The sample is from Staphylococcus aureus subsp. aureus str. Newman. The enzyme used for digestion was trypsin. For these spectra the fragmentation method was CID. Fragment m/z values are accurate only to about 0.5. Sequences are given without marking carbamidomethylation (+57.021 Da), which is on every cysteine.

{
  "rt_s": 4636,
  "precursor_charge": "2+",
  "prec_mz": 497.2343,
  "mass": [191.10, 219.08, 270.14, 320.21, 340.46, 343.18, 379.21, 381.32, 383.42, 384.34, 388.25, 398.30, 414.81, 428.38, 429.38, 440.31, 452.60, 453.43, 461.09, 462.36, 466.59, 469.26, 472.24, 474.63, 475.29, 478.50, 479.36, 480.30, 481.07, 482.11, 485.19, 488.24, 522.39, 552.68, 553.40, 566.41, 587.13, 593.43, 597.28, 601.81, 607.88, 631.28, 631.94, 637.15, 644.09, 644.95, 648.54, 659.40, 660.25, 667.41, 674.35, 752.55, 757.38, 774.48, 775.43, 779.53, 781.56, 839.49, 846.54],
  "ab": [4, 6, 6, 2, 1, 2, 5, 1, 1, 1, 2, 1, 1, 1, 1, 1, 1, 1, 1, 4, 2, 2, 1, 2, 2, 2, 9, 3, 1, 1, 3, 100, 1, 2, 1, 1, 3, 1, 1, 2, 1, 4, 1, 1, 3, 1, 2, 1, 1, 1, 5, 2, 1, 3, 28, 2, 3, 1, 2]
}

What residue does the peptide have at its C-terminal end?
The residue is lysine (K).

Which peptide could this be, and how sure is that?
FATSDWMK[Label:13C(6)15N(2)] (confidence 99%)

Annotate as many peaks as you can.
587.13 [y4], 674.35 [y5], 775.43 [y6], 846.54 [y7], 219.08 [b2], 191.10 [a2], 488.24 [precursor-H2O²⁺]